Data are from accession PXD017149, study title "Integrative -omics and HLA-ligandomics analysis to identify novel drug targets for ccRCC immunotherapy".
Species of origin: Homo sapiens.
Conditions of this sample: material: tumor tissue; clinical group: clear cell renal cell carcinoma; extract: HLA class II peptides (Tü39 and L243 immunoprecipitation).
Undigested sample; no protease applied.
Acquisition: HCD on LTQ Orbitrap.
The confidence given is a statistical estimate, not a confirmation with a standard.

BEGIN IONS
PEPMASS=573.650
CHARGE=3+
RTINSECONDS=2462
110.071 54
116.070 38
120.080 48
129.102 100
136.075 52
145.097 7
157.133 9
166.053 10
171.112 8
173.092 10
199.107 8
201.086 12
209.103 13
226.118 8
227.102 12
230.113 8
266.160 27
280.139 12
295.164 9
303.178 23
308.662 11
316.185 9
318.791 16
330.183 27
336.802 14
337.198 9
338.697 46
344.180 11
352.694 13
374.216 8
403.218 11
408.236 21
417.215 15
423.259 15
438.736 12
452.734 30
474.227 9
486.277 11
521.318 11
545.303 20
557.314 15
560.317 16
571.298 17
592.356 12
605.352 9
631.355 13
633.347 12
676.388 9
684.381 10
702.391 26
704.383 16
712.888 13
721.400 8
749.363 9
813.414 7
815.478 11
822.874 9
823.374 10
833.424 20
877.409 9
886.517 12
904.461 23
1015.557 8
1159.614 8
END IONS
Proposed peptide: RKSNFAEALAAHKYL 0.99
Calculated mass: 1717.9264 Da
Backbone bonds with an ion: 10 of 14
Species: Homo sapiens
Measured neutral mass: 1717.928 Da
Order taken from the database: R1-N4, Y14-L15
Annotation:
m/z 110.071: immonium H
m/z 120.080: immonium F
m/z 136.075: immonium Y
m/z 173.092: int. AE-CO
m/z 201.086: int. AE
m/z 209.103: int. AH
m/z 266.160: int. HK
m/z 280.139: int. AAH
m/z 295.164: y2
m/z 308.662: b5-NH3^2+
m/z 337.198: int. AHK
m/z 344.180: b6-NH3^2+
m/z 352.694: b6^2+
m/z 408.236: int. AAHK
m/z 417.215: b7^2+
m/z 423.259: y3
m/z 452.734: b8^2+
m/z 486.277: b4
m/z 560.317: y4
m/z 605.352: a5
m/z 631.355: y5
m/z 633.347: b5
m/z 676.388: a6
m/z 702.391: y6
m/z 704.383: b6
m/z 712.888: b13^2+
m/z 815.478: y7
m/z 833.424: b7
m/z 886.517: y8
m/z 904.461: b8
m/z 1015.557: y9
m/z 1159.614: b11